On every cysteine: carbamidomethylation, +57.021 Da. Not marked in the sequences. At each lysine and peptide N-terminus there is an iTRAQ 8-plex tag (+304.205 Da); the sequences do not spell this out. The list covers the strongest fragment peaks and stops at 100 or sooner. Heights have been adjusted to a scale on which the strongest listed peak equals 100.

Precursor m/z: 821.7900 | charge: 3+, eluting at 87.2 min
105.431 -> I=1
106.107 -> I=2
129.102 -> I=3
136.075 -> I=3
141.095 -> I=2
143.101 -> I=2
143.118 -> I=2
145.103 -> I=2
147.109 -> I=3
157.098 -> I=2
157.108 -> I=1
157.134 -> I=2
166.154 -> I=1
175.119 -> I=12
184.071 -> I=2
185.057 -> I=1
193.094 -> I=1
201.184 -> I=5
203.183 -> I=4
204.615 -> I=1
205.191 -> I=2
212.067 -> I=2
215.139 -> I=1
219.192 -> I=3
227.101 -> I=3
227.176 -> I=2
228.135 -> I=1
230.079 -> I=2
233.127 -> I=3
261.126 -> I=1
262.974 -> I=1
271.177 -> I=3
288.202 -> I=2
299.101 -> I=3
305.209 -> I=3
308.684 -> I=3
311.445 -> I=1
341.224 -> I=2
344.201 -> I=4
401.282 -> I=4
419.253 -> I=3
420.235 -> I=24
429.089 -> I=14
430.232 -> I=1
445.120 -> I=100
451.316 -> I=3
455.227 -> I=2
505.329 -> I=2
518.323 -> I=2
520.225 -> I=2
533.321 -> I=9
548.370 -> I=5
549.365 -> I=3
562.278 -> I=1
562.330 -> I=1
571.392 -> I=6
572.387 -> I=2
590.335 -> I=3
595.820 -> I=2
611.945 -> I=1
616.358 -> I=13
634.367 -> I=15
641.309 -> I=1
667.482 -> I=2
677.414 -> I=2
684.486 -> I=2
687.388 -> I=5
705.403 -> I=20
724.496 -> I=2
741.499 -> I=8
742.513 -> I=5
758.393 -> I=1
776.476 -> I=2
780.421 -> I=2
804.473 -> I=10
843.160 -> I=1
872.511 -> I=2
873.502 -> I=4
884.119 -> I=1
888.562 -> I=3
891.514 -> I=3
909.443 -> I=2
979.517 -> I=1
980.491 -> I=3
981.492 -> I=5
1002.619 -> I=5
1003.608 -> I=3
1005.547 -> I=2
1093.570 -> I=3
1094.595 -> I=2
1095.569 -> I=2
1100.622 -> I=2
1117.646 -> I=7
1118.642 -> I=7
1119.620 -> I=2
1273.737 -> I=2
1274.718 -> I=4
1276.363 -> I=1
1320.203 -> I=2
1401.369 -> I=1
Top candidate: DLTAVSNNAGVDNFGLGLLLR
Match probability: 0.99
Mass error: +1.9 ppm; Neutral mass: 2462.348 Da
Peak annotations: 175.119 is y1; 288.202 is y2; 401.282 is y3; 571.392 is y5; 684.486 is y6; 741.499 is y7; 888.562 is y8; 1002.619 is y9; 1117.646 is y10; 1273.737 is y12; 420.235 is b1; 533.321 is b2; 634.367 is b3; 705.403 is b4; 804.473 is b5; 891.514 is b6; 1005.547 is b7; 1119.620 is b8; 157.108 is y1-H2O; 271.177 is y2-NH3; 1100.622 is y10-NH3; 616.358 is b3-H2O; 687.388 is b4-H2O; 873.502 is b6-H2O; 505.329 is a2; 677.414 is a4; 776.476 is a5; 228.135 is internal AGV; 305.209 is cleaved tag; 572.387 is y5+i; 742.513 is y7+i; 1003.608 is y9+i; 1118.642 is y10+i

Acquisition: Taxonomy: Rattus rattus. The sample: material: INS-1E insulinoma cells; strain: INS-1E. Protease for the digest: trypsin. Acquired on LTQ Orbitrap Velos with HCD.